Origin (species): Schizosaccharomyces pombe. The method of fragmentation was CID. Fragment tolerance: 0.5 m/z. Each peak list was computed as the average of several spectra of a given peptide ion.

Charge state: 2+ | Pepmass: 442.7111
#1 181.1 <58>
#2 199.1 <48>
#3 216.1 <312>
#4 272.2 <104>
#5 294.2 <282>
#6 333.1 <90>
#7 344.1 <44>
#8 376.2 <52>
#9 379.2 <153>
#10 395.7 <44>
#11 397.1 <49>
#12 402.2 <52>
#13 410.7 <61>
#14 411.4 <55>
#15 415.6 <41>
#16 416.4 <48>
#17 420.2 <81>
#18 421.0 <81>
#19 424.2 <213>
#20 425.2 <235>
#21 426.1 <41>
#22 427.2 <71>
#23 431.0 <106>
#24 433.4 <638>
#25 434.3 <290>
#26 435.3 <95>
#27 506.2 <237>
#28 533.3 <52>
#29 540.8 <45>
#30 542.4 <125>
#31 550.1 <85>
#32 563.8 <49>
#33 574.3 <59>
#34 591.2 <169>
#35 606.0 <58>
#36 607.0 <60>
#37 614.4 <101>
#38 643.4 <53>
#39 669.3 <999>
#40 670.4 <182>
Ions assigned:
  294.2 y2
  506.2 y4
  669.3 y5
  216.1 b2
  379.2 b3
  591.2 b5
  199.1 b2-NH3
  574.3 b5-NH3
  433.4 p-H2O²⁺
  670.4 y5 iso1
Match: SQYPDFK 80%